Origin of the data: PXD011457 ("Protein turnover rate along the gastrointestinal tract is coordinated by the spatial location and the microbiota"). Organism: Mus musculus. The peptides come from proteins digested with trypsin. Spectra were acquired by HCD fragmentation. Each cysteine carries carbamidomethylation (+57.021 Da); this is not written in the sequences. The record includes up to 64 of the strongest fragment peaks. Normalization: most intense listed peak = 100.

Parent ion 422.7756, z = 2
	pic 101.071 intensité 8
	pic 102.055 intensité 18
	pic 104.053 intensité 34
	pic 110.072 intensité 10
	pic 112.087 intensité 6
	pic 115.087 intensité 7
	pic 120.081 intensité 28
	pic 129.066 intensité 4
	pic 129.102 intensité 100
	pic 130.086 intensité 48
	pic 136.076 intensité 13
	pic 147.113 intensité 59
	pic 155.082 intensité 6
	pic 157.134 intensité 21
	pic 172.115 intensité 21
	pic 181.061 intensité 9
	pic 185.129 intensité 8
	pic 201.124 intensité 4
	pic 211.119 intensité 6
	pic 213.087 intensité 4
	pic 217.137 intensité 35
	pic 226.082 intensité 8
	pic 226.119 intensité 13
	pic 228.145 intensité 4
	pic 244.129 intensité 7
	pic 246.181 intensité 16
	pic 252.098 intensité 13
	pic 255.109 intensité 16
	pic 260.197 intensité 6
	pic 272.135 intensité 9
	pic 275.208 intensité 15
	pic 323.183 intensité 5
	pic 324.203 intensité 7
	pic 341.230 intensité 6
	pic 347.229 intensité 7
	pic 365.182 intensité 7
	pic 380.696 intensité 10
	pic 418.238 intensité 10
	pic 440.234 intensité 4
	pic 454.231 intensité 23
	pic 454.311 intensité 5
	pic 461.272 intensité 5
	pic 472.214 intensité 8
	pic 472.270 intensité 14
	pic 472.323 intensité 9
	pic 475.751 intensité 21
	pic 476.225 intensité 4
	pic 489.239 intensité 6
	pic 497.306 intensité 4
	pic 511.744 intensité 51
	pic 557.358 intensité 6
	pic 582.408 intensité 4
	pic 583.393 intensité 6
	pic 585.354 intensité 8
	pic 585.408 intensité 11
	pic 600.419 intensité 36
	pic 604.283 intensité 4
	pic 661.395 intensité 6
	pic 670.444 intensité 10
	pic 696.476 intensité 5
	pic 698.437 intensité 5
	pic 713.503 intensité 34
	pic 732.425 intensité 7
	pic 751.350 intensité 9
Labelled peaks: y1 +K = 147.113; y2 +L = 260.197; y5 +ARL = 600.419; y6 +L = 713.503; b4 = 472.270; b5 +L = 585.354; b6 +L = 698.437; y1-H2O = 129.102; y1-NH3 = 130.086; y5-NH3 = 583.393; y6-NH3 = 696.476; a2 = 217.137; a5 = 557.358; a6 = 670.444; int(LAR) = 341.230; int(LARL) = 454.311; Imm-M = 104.053; Imm-R-NH3 = 112.087
Likeliest peptide: MLARLLK (prob. 0.95)
Elemental formula: C38H73N11O8S; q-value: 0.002; Species: Mus musculus; Observed mass: 843.537 Da; Residues whose order the peaks leave open: A3-R4